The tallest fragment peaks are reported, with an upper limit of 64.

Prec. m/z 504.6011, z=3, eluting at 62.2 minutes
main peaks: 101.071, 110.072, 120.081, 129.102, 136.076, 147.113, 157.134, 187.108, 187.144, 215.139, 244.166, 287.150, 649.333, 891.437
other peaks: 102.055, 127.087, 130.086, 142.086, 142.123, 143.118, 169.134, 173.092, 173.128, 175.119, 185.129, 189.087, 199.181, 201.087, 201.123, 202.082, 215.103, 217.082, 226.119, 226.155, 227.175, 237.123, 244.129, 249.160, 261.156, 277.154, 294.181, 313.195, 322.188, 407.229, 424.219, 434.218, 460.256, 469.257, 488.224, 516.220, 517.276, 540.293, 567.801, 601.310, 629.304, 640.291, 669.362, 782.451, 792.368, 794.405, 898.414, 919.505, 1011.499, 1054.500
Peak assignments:
| m/z | ion |
|---|---|
| 110.072 | imm. H |
| 129.102 | y1-H2O |
| 130.086 | y1-NH3 |
| 136.076 | imm. Y |
| 147.113 | y1 |
| 187.144 | a2 |
| 215.139 | b2 |
| 226.155 | y2-H2O |
| 244.166 | y2 |
| 249.160 | int(IY-CO) |
| 277.154 | int(IY) |
| 407.229 | y3 |
| 460.256 | y7^2 |
| 516.220 | int(YTNH) |
| 517.276 | y8^2 |
| 567.801 | y9^2 |
| 649.333 | y10^2 |
| 669.362 | y5 |
| 782.451 | y6 |
| 919.505 | y7 |
Candidates, best first:
1) TIYTNHLYVYPK (prob. 0.99)
Modifications: none
Chemical formula: C73H106N16O19
Calculated monoisotopic mass: 1510.7820 Da
Error: -0.4 ppm
Backbone bonds with an ion: 9 of 11
Species: Homo sapiens

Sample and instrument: Sampled organism(s): Homo sapiens. Sample details: material: saliva; clinical group: healthy; fraction: 6. These are HCD spectra.